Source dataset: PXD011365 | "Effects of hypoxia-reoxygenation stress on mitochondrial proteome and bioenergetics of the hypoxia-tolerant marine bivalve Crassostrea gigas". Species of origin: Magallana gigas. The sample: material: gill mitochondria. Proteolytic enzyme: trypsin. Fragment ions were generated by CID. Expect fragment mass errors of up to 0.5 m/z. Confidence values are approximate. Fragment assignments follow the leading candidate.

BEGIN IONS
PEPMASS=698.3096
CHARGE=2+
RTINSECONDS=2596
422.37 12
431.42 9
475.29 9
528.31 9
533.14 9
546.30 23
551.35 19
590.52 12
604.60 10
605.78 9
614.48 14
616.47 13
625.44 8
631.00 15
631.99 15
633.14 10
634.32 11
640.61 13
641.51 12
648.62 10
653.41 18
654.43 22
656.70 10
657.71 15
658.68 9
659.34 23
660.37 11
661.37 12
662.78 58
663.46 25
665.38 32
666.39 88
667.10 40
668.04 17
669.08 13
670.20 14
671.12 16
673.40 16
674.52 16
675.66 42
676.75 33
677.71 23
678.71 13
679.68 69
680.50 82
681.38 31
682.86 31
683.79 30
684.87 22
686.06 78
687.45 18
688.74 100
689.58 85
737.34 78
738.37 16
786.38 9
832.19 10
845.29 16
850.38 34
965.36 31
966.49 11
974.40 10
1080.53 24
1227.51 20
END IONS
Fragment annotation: y3+ at 422.37, y4+ at 551.35, y5+ at 680.50, y6+ at 737.34, y7+ at 850.38, y8+ at 965.36, y9+ at 1080.53, y10+ at 1227.51, y10++ at 614.48, y11++ at 662.78, b5+ at 546.30, b6+ at 659.34, b9+ at 974.40, b5-H2O+ at 528.31, b6+ M+1 at 660.37, y5+ M+1 at 681.38, y6+ M+1 at 738.37, y8+ M+1 at 966.49
Peptide call: APFDDLGEEM(+15.99)QK
Confidence: 0.99
Calculated mass: 1394.6024 Da; Matched intensity: 31%; Bond coverage: 9 of 11; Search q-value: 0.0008; Residues whose order the peaks leave open: M10-K12